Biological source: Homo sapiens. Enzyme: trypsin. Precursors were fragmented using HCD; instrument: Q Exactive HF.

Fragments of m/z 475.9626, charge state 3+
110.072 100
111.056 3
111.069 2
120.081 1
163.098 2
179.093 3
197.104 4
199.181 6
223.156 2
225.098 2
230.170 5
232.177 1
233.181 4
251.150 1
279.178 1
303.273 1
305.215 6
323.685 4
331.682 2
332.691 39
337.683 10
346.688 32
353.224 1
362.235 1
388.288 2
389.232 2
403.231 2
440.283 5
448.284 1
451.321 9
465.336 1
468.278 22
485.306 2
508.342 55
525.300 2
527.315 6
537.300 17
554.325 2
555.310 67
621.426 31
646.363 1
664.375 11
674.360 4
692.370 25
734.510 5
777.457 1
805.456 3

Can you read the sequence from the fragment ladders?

Precursor record: m/z 475.9626 | charge 3+ | neutral mass 1424.866 Da.

y ions in order from the C-terminus, measured from water plus a proton (19.018):
y1 451.321: +432.303 = K(+304.21)
y2 508.342: +57.021 = G
y3 621.426: +113.084 = L/I
y4 734.510: +113.084 = L/I
End of the y ladder to MH+: 691.36 = an unresolved gap

Reading the b ions from the N-terminus, with a proton (1.007) as the start:
b1 468.278: +467.271 = Y with the terminal +304.21
b2 555.310: +87.032 = S
b3 692.370: +137.060 = H
b4 805.456: +113.086 = L/I
From the last b ion to the whole peptide (MH+ - H2O): 602.41 = an unresolved gap

(tmtpro)-YSHLIGK(tmtpro), calculated mass 1424.864 Da, is the peptide that was matched. The mass differences alone cannot distinguish L from I.

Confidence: 99%
Identified fragments: 110.072 (H immonium); 197.104 (int. SH-CO); 223.156 (int. HL-CO); 225.098 (int. SH); 251.150 (int. HL); 305.215 (cleaved tag); 337.683 (b3-H2O++); 346.688 (b3++); 403.231 (b4++); 440.283 (a1+); 451.321 (y1+); 468.278 (b1+); 508.342 (y2+); 527.315 (a2+); 537.300 (b2-H2O+); 555.310 (b2+); 621.426 (y3+); 664.375 (a3+); 674.360 (b3-H2O+); 692.370 (b3+); 734.510 (y4+); 777.457 (a4+); 805.456 (b4+)